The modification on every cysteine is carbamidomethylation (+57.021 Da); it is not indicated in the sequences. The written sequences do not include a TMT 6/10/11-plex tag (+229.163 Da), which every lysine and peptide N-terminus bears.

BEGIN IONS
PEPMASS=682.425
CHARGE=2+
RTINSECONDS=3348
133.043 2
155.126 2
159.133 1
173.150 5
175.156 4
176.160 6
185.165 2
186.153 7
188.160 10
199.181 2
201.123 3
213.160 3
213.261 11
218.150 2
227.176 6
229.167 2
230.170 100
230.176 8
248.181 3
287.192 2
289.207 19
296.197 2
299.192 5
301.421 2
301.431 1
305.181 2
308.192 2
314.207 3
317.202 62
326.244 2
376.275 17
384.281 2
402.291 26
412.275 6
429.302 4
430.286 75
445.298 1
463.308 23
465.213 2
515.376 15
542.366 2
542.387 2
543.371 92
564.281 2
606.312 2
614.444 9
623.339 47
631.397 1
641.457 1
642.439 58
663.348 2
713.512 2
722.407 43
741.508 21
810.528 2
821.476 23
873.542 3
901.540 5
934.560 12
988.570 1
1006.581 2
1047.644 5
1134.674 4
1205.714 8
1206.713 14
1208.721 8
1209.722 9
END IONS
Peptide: SLLVVCSK (99%)
Monoisotopic mass: 1362.8311 Da | Backbone bonds with an ion: 7 of 7 | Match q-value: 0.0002 | Source protein: WD repeat-containing protein 7 (Wdr7, Q920I9) | Location: 229-236 | Stretches of unproven order: none
Fragment matches: y1 (376.275), y2 (463.308), y3 (623.339), y4 (722.407), y5 (821.476), y6 (934.560), y7 (1047.644), b1 (317.202), b2 (430.286), b3 (543.371), b4 (642.439), b5 (741.508), b6 (901.540), b7 (988.570), y2-18 (445.298), y3-17 (606.312), b2-18 (412.275), a1 (289.207), a2 (402.291), a3 (515.376), a4 (614.444), a5 (713.512), a6 (873.542), internal LV-28 (185.165), internal LL-28 (199.181), internal LV (213.160), internal LL (227.176), internal LLV (326.244), imm(C(cam)) (133.043), tag ion (230.170)

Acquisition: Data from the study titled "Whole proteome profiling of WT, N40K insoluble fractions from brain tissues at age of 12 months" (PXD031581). Sample source (organism): Mus musculus. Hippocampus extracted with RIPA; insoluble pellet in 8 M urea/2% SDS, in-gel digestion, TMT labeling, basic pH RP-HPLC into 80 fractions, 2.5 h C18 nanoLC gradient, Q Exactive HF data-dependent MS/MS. Experimental condition: run type: fraction series; material: hippocampus; time: 12 months of age; extract: RIPA-insoluble fraction (8 M urea, 2% SDS); tmt mix: wild type and N40K transgenic; fraction: 35. Peptides were generated by digestion with trypsin. Precursors were fragmented using HCD; instrument: Q Exactive HF.